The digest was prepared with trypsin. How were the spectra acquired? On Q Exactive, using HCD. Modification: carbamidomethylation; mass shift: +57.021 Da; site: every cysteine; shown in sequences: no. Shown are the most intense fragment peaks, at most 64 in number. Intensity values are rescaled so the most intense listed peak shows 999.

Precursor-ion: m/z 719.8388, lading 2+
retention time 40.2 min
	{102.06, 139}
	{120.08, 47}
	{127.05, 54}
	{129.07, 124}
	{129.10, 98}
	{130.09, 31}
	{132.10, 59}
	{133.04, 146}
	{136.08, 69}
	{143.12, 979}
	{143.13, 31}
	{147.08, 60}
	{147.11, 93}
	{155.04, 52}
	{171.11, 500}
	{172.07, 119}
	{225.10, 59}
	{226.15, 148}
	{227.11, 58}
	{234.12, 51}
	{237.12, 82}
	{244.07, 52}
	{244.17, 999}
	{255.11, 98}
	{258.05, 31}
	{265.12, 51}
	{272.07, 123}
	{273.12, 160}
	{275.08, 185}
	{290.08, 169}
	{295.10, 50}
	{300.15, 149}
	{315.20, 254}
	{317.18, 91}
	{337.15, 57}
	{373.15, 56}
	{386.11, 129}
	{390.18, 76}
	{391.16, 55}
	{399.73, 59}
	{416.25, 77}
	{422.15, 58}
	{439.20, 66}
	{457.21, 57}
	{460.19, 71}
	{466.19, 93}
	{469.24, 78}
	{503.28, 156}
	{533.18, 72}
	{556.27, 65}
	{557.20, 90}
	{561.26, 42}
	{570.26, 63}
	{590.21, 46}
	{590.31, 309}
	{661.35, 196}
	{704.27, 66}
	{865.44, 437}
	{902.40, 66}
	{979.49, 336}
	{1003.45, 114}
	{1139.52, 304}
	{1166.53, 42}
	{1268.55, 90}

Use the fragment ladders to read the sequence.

Neutral mass 1437.663 Da (precursor m/z 719.8388, 2+).

Here is the y series, read from the C-terminus and starting from water plus a proton (19.018):
y1 147.11: +128.09 = K
y2 244.17: +97.06 = P
y3 315.20: +71.03 = A
y4 416.25: +101.05 = T
y5 503.28: +87.03 = S
y6 590.31: +87.03 = S
y7 661.35: +71.04 = A
y9 865.44: +204.09 = a gap consistent with F + G
y10 979.49: +114.05 = N
y11 1139.52: +160.03 = C(+57.02)
y12 1268.55: +129.03 = E
Intact peptide (MH+) less the final y ion: 170.12 = a gap consistent with A + V, or G + L/I

b ions in order from the N-terminus, measured from a proton (1.007):
b2 171.11: +170.10 = a gap consistent with A + V, or G + L/I
b3 300.15: +129.04 = E
b4 460.19: +160.04 = C(+57.02)

Combined: (170.10 Da)ECN(204.09 Da)ASSTAPK. These steps give only the mass of each gap.

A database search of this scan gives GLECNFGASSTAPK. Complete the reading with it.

170.10 = GL (calculated 170.106)
204.09 = FG (calculated 204.090)
Its calculated mass is 1437.656 Da, and the precursor gives 1437.663.

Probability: 99%
Interpreted peaks: 244.17: y2; 143.12: a2; 171.11: b2; 865.44: y9; 979.49: y10; 590.31: y6; 1139.52: y11; 315.20: y3; 661.35: y7; 275.08: int. CN; 290.08: int. EC; 503.28: y5; 300.15: b3; 226.15: y2-H2O; 133.04: imm. C(cam); 102.06: imm. E; 129.07: int. GA; 272.07: int. EC-H2O; 129.10: y1-H2O; 147.11: y1; 1268.55: y12; 557.20: b5-NH3; 416.25: y4; 390.18: int. NFGA; 460.19: b4; 704.27: b6-NH3; 570.26: y11(2+); 422.15: int. CNF; 120.08: imm. F; 561.26: y11-H2O(2+); 130.09: y1-NH3